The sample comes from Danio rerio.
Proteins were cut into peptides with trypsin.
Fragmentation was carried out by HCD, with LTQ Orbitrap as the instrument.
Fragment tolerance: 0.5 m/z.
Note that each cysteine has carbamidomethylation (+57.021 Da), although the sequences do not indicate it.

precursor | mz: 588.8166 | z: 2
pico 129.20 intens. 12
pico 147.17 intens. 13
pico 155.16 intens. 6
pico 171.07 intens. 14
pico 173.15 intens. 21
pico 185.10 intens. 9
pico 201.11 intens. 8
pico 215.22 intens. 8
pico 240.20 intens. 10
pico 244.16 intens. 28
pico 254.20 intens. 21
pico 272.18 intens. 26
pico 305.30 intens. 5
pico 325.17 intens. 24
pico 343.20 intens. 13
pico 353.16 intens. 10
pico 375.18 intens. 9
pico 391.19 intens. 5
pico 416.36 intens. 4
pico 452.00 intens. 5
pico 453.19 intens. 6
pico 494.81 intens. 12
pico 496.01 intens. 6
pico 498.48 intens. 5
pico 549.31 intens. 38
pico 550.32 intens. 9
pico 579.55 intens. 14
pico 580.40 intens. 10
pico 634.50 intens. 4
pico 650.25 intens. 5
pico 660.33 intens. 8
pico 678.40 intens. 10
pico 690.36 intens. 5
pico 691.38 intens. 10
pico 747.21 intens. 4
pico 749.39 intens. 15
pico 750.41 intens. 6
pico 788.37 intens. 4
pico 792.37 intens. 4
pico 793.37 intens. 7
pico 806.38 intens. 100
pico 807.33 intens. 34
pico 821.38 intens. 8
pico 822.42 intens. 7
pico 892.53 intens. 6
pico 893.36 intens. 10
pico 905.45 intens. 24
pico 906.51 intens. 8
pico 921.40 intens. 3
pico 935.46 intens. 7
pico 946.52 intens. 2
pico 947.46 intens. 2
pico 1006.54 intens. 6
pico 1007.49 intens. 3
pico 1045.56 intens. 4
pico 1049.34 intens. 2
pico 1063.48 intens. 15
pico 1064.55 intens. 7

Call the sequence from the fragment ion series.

The precursor sits at m/z 588.8166 with charge 2+, so the neutral mass is 1175.619 Da.

From the C-terminus, the y series, with water plus one proton (19.018) as its origin:
y1 147.17: +128.15 = K/Q
y3 305.30: +158.13 = a gap, perhaps A + S, or G + T
y5 549.31: +244.01 = a gap, perhaps D + E, or F + P, or L/I + M, or M(+15.99) + P
y6 678.40: +129.09 = E
y7 749.39: +70.99 = A
y8 806.38: +56.99 = G
y9 905.45: +99.07 = V
y10 1006.54: +101.09 = T
y11 1063.48: +56.94 = G
From the end of the y ladder to the whole peptide (MH+): 113.15 = L/I

b ions in order from the N-terminus, measured from a proton (1.007):
b2 171.07: +170.06 = a gap, perhaps A + V, or G + L/I
b3 272.18: +101.11 = T

That gives LGTVGAE(244.01 Da)(158.13 Da)(K/Q); these steps do not settle the rest. Read L as L or I.

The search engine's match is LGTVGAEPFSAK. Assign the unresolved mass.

244.01 Da is PF, whose residues add up to 244.121.
158.13 Da is SA, whose residues add up to 158.069.
The peptide's calculated mass is 1175.619 Da.

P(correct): 99%
Marked peaks: 147.17: y1; 305.30: y3; 549.31: y5; 678.40: y6; 749.39: y7; 375.18: y7(2+); 806.38: y8; 905.45: y9; 453.19: y9(2+); 1006.54: y10; 1063.48: y11; 171.07: b2; 272.18: b3; 129.20: y1-18; 201.11: y2-17; 660.33: y6-18; 788.37: y8-18; 494.81: y10-18(2+); 1045.56: y11-18; 254.20: b3-18; 353.16: b4-18; 244.16: a3; 343.20: a4; 550.32: y5 iso1; 750.41: y7 iso1; 807.33: y8 iso1; 906.51: y9 iso1; 1007.49: y10 iso1; 1064.55: y11 iso1